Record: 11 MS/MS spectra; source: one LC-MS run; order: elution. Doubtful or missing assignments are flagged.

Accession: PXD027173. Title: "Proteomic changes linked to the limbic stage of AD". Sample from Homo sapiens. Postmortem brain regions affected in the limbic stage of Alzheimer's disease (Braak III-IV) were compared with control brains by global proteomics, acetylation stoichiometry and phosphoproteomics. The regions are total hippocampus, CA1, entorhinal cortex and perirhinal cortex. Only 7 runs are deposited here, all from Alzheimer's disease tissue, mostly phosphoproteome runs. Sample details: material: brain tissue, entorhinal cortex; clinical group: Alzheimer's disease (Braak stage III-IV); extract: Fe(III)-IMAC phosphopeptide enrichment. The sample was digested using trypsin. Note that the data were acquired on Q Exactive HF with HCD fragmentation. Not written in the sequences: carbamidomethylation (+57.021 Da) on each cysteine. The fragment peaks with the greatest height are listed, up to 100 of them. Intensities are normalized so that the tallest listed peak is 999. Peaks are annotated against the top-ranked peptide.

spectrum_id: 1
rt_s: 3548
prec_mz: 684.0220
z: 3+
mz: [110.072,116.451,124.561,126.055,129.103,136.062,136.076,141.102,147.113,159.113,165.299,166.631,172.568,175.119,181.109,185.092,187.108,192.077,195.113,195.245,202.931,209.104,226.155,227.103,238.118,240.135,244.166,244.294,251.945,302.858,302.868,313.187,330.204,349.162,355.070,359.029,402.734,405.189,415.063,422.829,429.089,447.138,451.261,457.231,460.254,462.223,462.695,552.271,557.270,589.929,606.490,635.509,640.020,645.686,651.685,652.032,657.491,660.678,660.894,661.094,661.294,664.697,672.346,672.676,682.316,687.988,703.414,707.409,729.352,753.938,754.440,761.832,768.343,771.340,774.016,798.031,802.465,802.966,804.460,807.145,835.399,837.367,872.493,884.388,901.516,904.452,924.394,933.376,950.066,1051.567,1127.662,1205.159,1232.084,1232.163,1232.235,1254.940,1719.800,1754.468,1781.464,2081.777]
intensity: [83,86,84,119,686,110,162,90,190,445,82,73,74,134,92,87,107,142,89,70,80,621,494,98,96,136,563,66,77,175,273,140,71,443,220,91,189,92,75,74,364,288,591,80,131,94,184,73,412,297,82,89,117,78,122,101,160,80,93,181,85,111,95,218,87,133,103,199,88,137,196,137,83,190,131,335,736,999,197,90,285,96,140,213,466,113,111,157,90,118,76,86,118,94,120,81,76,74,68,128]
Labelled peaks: 110.072 immonium H | 124.561 b3-H2O(2+) | 129.103 y1-H2O | 147.113 y1 | 181.109 a2 | 209.104 b2 | 226.155 y2-H2O | 244.166 y2 | 313.187 SPK internal | 349.162 b4-H3PO4 | 402.734 y8(2+) | 447.138 b4 | 451.261 y9(2+) | 707.409 y7 | 753.938 y15(2+) | 754.440 y15(2+) 13C | 802.465 y16(2+) | 802.966 y16(2+) 13C | 804.460 y8 | 837.367 b8 | 872.493 y18-H3PO4(2+) | 901.516 y9 | 924.394 b9 | 1051.567 b11-H3PO4
Putative peptide: AHGT(+79.97)PPPVSPKPPPPPTAPK
Assignment confidence: 99%
Alternative assignments: nothing close
Formula: C92H145N24O27P; Precursor mass error: -0.3 ppm; Source protein: Caskin-1 (CASKIN1, Q8WXD9)

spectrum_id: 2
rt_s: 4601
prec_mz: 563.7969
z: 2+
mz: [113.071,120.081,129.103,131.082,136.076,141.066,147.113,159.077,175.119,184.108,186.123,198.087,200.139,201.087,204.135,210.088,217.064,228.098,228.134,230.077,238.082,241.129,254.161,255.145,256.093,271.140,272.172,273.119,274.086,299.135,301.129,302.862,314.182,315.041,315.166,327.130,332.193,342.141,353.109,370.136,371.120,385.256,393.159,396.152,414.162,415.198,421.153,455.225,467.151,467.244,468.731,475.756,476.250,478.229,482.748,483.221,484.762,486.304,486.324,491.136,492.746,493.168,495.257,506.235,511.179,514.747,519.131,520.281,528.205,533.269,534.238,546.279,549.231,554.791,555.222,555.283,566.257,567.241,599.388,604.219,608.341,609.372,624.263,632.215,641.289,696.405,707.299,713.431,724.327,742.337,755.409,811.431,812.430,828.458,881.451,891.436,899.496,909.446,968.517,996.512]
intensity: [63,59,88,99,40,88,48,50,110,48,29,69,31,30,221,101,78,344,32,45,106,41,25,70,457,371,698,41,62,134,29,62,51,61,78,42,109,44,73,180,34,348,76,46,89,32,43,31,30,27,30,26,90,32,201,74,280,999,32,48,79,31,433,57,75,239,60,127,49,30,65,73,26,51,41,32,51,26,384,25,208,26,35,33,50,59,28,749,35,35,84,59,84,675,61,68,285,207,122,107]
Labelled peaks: 131.082 a2 | 141.066 b2-H2O | 159.077 b2 | 175.119 y1 | 200.139 NL-CO internal | 210.088 b3-H2O | 228.098 b3 | 228.134 NL internal | 230.077 DN internal | 238.082 S(-18.01)AD-H2O internal | 254.161 y2-H2O | 255.145 y2-NH3 | 256.093 S(-18.01)AD internal | 271.140 a4 | 272.172 y2 | 299.135 b4 | 327.130 AS(-18.01)AD internal | 370.136 S(-18.01)ADN internal | 385.256 y3 | 396.152 b5-H2O | 414.162 b5 | 475.756 y9-H2O(2+) | 476.250 y9-NH3(2+) | 484.762 y9(2+) | 486.304 y4 | 511.179 b6-NH3 | 520.281 y10(2+) | 528.205 b6 | 554.791 prec-H2O(2+) | 555.283 prec-NH3(2+) | 599.388 y5 | 624.263 b7-NH3 | 641.289 b7 | 696.405 y6-NH3 | 713.431 y6 | 724.327 b8-H2O | 742.337 b8 | 811.431 y7-NH3 | 828.458 y7 | 899.496 y8 | 968.517 y9
Putative peptide: SAS(-18.01)ADNLTLPR
Assignment confidence: 90%
Alternative assignments: nothing close
Formula: C47H79N15O17; Precursor mass error: +1.3 ppm; Source protein: Cyclin-Y (CCNY, Q8ND76)

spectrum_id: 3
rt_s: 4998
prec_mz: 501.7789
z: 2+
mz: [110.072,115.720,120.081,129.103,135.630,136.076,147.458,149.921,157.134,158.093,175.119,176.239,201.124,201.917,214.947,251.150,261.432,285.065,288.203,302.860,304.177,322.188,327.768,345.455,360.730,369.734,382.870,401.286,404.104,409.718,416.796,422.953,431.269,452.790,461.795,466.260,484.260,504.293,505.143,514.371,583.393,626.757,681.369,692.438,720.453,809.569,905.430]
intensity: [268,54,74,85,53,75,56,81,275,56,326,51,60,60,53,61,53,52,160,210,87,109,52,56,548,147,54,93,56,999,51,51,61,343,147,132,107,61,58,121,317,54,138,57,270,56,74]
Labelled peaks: 110.072 immonium H | 157.134 a2 | 158.093 y1-NH3 | 175.119 y1 | 251.150 LH internal | 288.203 y2 | 304.177 b3-H2O | 322.188 b3 | 360.730 y6-H3PO4(2+) | 401.286 y3 | 409.718 y6(2+) | 452.790 prec-H3PO4(2+) | 466.260 y7(2+) | 504.293 b5-H3PO4 | 514.371 y4 | 583.393 y5-H3PO4 | 681.369 y5 | 720.453 y6-H3PO4
Putative peptide: ALHS(+79.97)LLLR
Assignment confidence: 99%
Alternative assignments: nothing close
Formula: C42H76N13O13P; Precursor mass error: +0.9 ppm; Source protein: Platelet-activating factor acetylhydrolase IB subunit alpha1 (PAFAH1B3, Q15102)

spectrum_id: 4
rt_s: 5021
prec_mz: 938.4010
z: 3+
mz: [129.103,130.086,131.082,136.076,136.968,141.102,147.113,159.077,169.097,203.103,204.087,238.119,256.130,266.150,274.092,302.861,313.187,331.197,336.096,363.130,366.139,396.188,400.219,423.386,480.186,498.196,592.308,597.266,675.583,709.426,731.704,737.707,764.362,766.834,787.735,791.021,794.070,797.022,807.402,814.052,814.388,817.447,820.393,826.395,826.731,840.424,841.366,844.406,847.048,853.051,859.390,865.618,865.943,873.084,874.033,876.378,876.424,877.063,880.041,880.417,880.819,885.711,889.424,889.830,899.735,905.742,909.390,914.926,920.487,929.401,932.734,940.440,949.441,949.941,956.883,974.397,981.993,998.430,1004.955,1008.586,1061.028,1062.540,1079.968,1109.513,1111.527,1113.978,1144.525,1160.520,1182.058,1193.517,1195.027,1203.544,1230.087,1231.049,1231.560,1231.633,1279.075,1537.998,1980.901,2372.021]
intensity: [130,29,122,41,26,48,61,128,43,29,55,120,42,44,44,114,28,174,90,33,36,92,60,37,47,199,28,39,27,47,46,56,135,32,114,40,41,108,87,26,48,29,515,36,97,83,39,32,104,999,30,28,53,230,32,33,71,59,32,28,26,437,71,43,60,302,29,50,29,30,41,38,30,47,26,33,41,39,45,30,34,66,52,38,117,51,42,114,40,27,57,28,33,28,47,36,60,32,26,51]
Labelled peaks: 129.103 y1-H2O | 130.086 y1-NH3 | 131.082 a2 | 147.113 y1 | 159.077 b2 | 238.119 b3-H2O | 256.130 b3 | 313.187 y3-H2O | 331.197 y3 | 336.096 PAS(+79.97) internal | 396.188 b5-H3PO4 | 400.219 y4-H3PO4 | 480.186 y4-H2O | 498.196 y4 | 592.308 b7-H3PO4 | 597.266 y5 | 709.426 y7-H3PO4 | 766.834 y13(2+) | 807.402 y7 | 865.943 y16-H3PO4(2+) | 876.424 y8-H3PO4 | 885.711 y23(3+) | 905.742 prec-H3PO4(3+) | 909.390 y24(3+) | 914.926 y16(2+) | 932.734 prec-NH3(3+) | 949.441 y17-H3PO4(2+) | 949.941 y17-H3PO4(2+) 13C | 974.397 y8 | 998.430 y17(2+) | 1109.513 b21-H3PO4(2+) | 1111.527 y20-H3PO4(2+) | 1160.520 y20(2+) | 1195.027 y21-H3PO4(2+) | 1203.544 y10 | 1279.075 y23-H3PO4(2+)
Putative peptide: SAPAS(+79.97)PVQS(+79.97)PAKEAETKS(+79.97)PLVS(+79.97)PSK
Assignment confidence: 98%
Alternative assignments: nothing close
Formula: C108H185N29O50P4; Precursor mass error: +1.3 ppm; Source protein: Beta-adducin (ADD2, P35612)

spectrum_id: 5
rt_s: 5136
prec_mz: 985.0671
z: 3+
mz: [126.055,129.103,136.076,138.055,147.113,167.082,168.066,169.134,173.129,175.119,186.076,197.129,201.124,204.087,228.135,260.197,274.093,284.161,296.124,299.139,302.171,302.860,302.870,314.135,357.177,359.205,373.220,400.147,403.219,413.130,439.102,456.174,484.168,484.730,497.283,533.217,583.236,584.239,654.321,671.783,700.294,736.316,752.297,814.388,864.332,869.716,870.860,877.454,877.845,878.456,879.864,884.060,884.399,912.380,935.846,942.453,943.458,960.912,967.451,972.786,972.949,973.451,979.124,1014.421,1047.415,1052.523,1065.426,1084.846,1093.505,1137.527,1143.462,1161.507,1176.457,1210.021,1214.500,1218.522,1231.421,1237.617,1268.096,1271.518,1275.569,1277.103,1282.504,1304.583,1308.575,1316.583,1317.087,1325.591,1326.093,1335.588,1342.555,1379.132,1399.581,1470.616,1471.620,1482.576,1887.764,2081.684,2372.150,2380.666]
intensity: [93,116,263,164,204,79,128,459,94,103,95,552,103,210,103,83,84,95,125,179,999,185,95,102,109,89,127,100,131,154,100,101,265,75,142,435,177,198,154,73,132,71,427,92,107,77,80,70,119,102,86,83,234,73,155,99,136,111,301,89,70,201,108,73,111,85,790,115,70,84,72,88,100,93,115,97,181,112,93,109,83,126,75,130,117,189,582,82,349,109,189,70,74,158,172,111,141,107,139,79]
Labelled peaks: 173.129 a2 | 175.119 y1 | 201.124 b2 | 296.124 SEP-H2O internal | 314.135 SEP internal | 373.220 y3 | 533.217 y9(2+) | 654.321 y6-H3PO4 | 671.783 b13(2+) | 700.294 b14(2+) | 752.297 y6 | 870.860 b18-H2O(2+) | 879.864 b18(2+) | 967.451 y9-H3PO4 | 1014.421 b9 | 1047.415 y9-H2O | 1065.426 y9 | 1143.462 b10 | 1176.457 y10-H2O | 1214.500 b11 | 1271.518 b12 | 1342.555 b13 | 1399.581 b14 | 1470.616 b15 | 1471.620 b15 13C | 1482.576 y13 | 1887.764 b19
Putative peptide: SLDLDHSMDEAGAGASNSEPSEPDS(+79.97)PTR isolated at M+1
Assignment confidence: 90%
Alternative assignments: nothing close
Formula: C114H179N34O54PS; Source protein: Rho GTPase-activating protein 22 (ARHGAP22, Q7Z5H3)

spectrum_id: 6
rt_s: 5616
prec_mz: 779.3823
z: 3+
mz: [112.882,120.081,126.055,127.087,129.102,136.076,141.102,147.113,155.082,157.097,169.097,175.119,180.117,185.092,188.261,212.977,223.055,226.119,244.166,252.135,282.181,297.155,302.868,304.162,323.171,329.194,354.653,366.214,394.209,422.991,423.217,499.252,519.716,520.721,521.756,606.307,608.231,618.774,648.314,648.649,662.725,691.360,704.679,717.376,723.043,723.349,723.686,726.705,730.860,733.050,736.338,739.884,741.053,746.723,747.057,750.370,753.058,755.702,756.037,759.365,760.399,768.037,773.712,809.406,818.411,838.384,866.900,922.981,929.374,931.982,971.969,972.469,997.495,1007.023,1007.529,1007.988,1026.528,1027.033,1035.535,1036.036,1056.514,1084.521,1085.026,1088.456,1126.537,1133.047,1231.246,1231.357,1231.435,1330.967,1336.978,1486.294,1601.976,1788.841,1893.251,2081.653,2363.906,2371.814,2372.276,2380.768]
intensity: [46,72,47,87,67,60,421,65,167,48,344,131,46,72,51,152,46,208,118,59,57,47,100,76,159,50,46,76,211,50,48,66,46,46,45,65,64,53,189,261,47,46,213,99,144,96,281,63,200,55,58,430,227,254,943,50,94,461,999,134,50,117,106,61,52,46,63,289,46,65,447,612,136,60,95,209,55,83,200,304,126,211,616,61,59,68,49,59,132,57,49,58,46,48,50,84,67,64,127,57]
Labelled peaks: 141.102 a2 | 169.097 b2 | 175.119 y1 | 226.119 b3 | 252.135 PGP internal | 282.181 APL internal | 304.162 y2 | 323.171 b4 | 366.214 a5 | 394.209 b5 | 499.252 y8(2+) | 691.360 y11(2+) | 723.349 y19(3+) | 739.884 y12(2+) | 746.723 prec-H3PO4(3+) | 755.702 y20(3+) | 756.037 y20(3+) 13C | 760.399 b9-H3PO4 | 773.712 prec-NH3(3+) | 866.900 y14(2+) | 922.981 y16-H3PO4(2+) | 971.969 y16(2+) | 972.469 y16(2+) 13C | 997.495 y8 | 1007.023 y18-H3PO4(2+) | 1007.529 y18-H3PO4(2+) 13C | 1007.988 b19-H2O(2+) | 1035.535 y19-H3PO4(2+) | 1036.036 y19-H3PO4(2+) 13C | 1084.521 y19(2+) | 1126.537 y9 | 1133.047 y20(2+)
Putative peptide: APGPAPLSS(+79.97)PVREPPQLEEER
Assignment confidence: 60%
Alternative assignments: APGPAPLS(+79.97)SPVREPPQLEEER 40%
Source protein: Transmembrane protein 163 (TMEM163, Q8TC26)

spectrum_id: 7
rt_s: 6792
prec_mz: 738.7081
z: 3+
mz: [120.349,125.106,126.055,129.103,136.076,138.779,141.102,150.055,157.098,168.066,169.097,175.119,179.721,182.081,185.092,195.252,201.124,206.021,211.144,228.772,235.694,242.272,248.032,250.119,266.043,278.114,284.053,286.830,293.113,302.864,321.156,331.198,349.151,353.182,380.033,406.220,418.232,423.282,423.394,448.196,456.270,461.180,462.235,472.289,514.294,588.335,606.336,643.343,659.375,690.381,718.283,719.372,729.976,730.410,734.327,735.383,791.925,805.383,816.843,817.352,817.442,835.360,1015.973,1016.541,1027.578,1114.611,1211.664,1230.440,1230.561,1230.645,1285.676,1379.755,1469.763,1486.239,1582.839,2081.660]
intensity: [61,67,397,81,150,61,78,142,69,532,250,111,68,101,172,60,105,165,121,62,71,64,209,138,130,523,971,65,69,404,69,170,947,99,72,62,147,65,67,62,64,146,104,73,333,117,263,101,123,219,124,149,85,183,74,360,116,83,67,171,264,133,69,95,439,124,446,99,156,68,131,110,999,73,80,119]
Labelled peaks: 129.103 y1-H2O | 157.098 y3-H2O(2+) | 331.198 y3 | 353.182 PAPS internal | 418.232 y4 | 461.180 b4 | 514.294 y11(2+) | 588.335 y6 | 606.336 y13(2+) | 659.375 y7 | 690.381 y15(2+) | 718.283 b7-H2O | 730.410 y8 | 817.352 b8-H2O | 817.442 y9 | 835.360 b8 | 1027.578 y11 | 1114.611 y12 | 1211.664 y13 | 1379.755 y15
Putative peptide: PS(+79.97)PVSSTVPAPSPLSAAAVSPSK
Assignment confidence: 65%
Alternative assignments: PSPVS(+79.97)STVPAPSPLSAAAVSPSK 20%; PSPVSS(+79.97)TVPAPSPLSAAAVSPSK 10%
Source protein: Reticulon-4 (RTN4, Q9NQC3)

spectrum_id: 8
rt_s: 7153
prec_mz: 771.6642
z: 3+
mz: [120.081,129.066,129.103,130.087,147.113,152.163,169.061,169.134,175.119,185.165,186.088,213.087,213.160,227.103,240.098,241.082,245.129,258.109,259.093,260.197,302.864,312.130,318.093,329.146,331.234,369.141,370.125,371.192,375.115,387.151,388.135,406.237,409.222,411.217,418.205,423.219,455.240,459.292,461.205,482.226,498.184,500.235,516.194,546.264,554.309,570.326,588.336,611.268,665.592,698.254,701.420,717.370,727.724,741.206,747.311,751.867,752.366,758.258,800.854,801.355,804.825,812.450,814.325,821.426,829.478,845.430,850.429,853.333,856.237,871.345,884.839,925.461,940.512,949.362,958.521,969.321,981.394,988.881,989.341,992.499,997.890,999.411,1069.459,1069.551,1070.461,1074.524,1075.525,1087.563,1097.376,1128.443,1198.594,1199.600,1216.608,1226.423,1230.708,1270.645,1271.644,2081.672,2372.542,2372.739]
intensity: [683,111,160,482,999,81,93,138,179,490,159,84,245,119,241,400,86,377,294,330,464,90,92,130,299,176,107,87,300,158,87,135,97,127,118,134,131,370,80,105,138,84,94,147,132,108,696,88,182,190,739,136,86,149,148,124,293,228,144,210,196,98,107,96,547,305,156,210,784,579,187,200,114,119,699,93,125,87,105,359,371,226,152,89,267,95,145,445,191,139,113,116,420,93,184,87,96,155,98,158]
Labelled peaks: 129.103 y1-H2O | 130.087 y1-NH3 | 147.113 y1 | 169.061 b2-NH3 | 186.088 b2 | 240.098 QE-H2O internal | 241.082 EE-H2O internal | 258.109 QE internal | 259.093 EE internal | 260.197 y2 | 312.130 b4-H3PO4 | 329.146 EQA internal | 331.234 y3 | 369.141 QEE-H2O internal | 370.125 EEE-H2O internal | 371.192 LQE internal | 387.151 QEE internal | 388.135 EEE internal | 406.237 y7-H2O(2+) | 459.292 y4 | 500.235 LQEE internal | 516.194 QEEE internal | 570.326 y5-H2O | 588.336 y5 | 701.420 y6 | 741.206 b7 | 758.258 b8-H3PO4 | 812.450 y7-NH3 | 829.478 y7 | 856.237 b8 | 871.345 b9-H3PO4 | 940.512 y8-H2O | 958.521 y8 | 969.321 b9 | 999.411 b10-H3PO4 | 1069.551 y9-H2O | 1087.563 y9 | 1097.376 b10 | 1128.443 b11-H3PO4 | 1198.594 y10-H2O | 1199.600 y10-H2O 13C | 1216.608 y10 | 1226.423 b11
Putative peptide: GQGS(+79.97)SEDDLQEEEQIEQAIK
Assignment confidence: 55%
Alternative assignments: GQGSS(+79.97)EDDLQEEEQIEQAIK 40%
Source protein: Secretogranin-2 (SCG2, P13521)

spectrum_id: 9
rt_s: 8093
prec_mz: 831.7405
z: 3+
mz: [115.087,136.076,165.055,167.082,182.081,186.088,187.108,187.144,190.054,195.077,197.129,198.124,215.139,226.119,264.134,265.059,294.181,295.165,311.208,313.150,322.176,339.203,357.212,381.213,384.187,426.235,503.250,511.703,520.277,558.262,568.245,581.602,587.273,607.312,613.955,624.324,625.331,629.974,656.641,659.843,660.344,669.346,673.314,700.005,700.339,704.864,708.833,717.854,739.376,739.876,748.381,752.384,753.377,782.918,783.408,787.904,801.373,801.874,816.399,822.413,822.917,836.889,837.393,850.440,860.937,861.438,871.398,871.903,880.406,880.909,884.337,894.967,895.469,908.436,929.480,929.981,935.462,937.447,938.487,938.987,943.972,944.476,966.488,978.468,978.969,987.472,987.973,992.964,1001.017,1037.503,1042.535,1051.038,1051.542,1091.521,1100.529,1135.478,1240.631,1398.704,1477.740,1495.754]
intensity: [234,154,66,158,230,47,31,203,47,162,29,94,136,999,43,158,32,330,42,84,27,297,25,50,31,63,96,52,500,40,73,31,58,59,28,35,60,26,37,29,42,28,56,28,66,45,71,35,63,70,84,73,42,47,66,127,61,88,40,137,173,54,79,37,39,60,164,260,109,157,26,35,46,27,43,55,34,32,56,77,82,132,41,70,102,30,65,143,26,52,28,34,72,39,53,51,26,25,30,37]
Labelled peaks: 136.076 immonium Y | 182.081 y1 | 187.144 a2 | 197.129 b2-H2O | 215.139 b2 | 294.181 b3-H2O | 295.165 y2 | 313.150 SPQ internal | 339.203 PQL internal | 381.213 b4-H3PO4 | 384.187 QASP internal | 426.235 SPQL internal | 503.250 y4-NH3 | 520.277 y4 | 607.312 y5 | 894.967 b18-H3PO4(2+) | 895.469 b18-H3PO4(2+) 13C | 908.436 b17(2+) | 938.487 b19-H3PO4(2+) | 938.987 b19-H3PO4(2+) 13C | 978.468 b19-H2O(2+) | 978.969 b19-NH3(2+) | 987.472 b19(2+) | 987.973 b19(2+) 13C | 1042.535 y20-H3PO4(2+) | 1051.038 b21-H3PO4(2+) | 1051.542 b21-H3PO4(2+) 13C | 1091.521 y20(2+)
Putative peptide: TLPS(+79.97)PPPEEAHLPLAGQASPQLY
Assignment confidence: 90%
Alternative assignments: nothing close
Formula: C110H170N27O37P; Precursor mass error: +0.3 ppm; Source protein: Protein bassoon (BSN, Q9UPA5)

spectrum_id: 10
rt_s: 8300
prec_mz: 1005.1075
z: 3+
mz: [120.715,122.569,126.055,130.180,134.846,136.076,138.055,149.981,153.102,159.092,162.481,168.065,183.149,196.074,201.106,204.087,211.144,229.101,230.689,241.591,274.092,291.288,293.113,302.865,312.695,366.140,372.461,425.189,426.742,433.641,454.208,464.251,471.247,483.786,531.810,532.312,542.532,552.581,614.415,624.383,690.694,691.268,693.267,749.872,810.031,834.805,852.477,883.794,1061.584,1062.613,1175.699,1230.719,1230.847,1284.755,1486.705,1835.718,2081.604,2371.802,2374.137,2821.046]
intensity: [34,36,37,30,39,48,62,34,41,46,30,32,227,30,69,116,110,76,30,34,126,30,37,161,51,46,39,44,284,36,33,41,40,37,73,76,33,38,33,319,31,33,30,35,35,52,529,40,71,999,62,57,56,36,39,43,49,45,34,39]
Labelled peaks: 136.076 immonium Y | 159.092 immonium W | 183.149 LP-CO internal | 201.106 PM-CO internal | 211.144 LP internal | 229.101 PM internal | 293.113 YE internal | 312.695 y6(2+) | 426.742 y8(2+) | 531.810 y10(2+) | 532.312 y10(2+) 13C | 624.383 y6 | 691.268 b6 | 852.477 y8 | 1062.613 y10 | 1175.699 y11
Putative peptide: SSWDSQQDGSGYES(+79.97)DGALPLPMPGPVVR isolated at M+1
Assignment confidence: 30%
Alternative assignments: SSWDSQQDGS(+79.97)GYESDGALPLPMPGPVVR isolated at M+1 15%; SSWDSQQDGSGY(+79.97)ESDGALPLPMPGPVVR isolated at M+1 5%; anything else 50%

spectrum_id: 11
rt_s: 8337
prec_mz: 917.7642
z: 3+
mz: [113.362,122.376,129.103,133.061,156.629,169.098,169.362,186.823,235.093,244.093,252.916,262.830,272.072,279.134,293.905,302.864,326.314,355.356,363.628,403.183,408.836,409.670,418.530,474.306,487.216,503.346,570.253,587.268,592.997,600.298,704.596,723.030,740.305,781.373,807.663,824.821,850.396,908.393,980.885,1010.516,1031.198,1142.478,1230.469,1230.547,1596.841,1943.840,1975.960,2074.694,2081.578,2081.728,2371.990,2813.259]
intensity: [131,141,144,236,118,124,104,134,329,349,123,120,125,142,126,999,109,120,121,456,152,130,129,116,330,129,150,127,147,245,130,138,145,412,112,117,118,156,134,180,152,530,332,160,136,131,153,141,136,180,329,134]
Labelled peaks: 235.093 y2 | 244.093 b2 | 403.183 y4 | 487.216 b5 | 587.268 y6 | 600.298 b6 | 781.373 y8 | 850.396 y9-H3PO4 | 1142.478 y11
Putative peptide: DQTAALPLAAEETANLPPS(+79.97)PPPSPASE
Assignment confidence: 90%
Alternative assignments: nothing close
Formula: C116H184N29O46P; Precursor mass error: +0.7 ppm; Source protein: Microtubule-associated protein 2 (MAP2, P11137)